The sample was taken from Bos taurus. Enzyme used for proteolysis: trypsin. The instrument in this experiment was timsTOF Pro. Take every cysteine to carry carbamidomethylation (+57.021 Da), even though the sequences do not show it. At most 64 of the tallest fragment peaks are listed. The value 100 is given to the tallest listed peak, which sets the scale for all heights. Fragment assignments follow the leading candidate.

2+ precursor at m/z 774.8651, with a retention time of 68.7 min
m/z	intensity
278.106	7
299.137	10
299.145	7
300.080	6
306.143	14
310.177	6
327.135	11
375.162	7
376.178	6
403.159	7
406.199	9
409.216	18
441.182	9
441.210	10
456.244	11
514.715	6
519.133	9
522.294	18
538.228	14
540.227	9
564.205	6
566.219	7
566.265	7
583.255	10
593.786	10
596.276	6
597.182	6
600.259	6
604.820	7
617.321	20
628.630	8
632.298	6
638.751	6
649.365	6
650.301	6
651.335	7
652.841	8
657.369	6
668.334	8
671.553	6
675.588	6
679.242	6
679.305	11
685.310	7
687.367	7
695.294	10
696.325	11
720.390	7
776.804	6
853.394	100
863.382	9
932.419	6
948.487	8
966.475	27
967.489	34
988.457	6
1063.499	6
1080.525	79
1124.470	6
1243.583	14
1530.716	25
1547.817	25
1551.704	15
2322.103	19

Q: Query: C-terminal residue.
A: Arginine, R.

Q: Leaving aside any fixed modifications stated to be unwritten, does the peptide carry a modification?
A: No, there is none to report.

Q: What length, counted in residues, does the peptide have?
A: Residue count: 13.

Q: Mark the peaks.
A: [(409.22, "y3"), (522.29, "y4"), (651.34, "y5"), (853.39, "y7"), (966.48, "y8"), (1080.53, "y9"), (1243.58, "y10"), (306.14, "b3"), (583.26, "b5"), (696.33, "b6"), (948.49, "y8-H2O"), (1063.50, "y9-NH3"), (566.22, "b5-NH3"), (679.31, "b6-NH3"), (668.33, "a6")]

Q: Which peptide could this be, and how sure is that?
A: AAYYNLSDEISFR
Confidence in the match: 99%

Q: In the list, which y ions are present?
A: y3, y4, y5, y7, y8, y9 and y10.